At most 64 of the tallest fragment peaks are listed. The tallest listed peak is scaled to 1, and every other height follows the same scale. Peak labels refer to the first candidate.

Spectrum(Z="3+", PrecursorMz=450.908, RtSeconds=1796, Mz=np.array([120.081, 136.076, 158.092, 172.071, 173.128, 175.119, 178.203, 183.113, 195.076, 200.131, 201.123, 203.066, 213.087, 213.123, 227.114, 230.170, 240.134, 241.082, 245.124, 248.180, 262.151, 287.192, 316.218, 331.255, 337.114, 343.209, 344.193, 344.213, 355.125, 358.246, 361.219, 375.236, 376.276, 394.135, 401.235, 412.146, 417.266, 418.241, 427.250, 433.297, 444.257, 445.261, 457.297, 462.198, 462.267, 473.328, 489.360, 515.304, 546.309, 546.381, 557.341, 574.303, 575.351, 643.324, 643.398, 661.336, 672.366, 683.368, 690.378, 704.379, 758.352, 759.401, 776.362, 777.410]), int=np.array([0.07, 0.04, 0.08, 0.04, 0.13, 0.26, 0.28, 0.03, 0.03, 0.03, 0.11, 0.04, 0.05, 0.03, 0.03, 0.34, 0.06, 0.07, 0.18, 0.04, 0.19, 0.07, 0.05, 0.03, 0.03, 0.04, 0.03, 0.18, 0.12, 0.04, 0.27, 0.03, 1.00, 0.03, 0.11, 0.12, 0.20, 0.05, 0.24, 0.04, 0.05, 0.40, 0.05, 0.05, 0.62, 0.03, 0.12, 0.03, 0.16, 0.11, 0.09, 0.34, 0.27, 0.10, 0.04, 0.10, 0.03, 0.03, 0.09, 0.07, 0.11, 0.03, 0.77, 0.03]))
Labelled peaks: 158.092 -> y1-NH3 | 173.128 -> internal TV-CO | 175.119 -> y1 | 183.113 -> internal TV-H2O | 201.123 -> internal TV | 203.066 -> internal SD | 230.170 -> whole tag | 245.124 -> y2-NH3 | 262.151 -> y2 | 287.192 -> b1 | 316.218 -> a2 | 343.209 -> y3-H2O | 344.193 -> y3-NH3 | 344.213 -> b2 | 361.219 -> y3 | 417.266 -> a3 | 427.250 -> b3-H2O | 444.257 -> y4-H2O | 445.261 -> b3 | 462.267 -> y4 | 546.309 -> a4 | 557.341 -> y5-H2O | 574.303 -> b4 | 575.351 -> y5 | 643.324 -> b5-H2O | 661.336 -> b5 | 672.366 -> y6-H2O | 690.378 -> y6 | 758.352 -> b6-H2O | 759.401 -> y7-H2O | 776.362 -> b6 | 777.410 -> y7
Candidate: (+229.16)-GGTESDLTVSR
Assignment confidence: 99%
PTMs: a TMT 6/10/11-plex tag on the N-terminus
Chemical formula: C52[13C]4H96N15[15N]O22
Calculated monoisotopic mass: 1349.6990 Da
Matched intensity: 66%
Protein: Sarcosine dehydrogenase, mitochondrial (Sardh, Q99LB7)
Location: 616-626
Species: Mus musculus
Order not fixed by the main ion series: none

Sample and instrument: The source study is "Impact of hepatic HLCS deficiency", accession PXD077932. Organism: Mus musculus. Sample details: run type: fraction series; material: liver; genotype: Hlcs floxed; time: 24 h fasted; tmt mix: eGFP-injected control and iCre-injected Hlcs liver knockout; fraction: 5. The proteins had been digested by trypsin. Instrument: Orbitrap Fusion Lumos (fragmentation by HCD).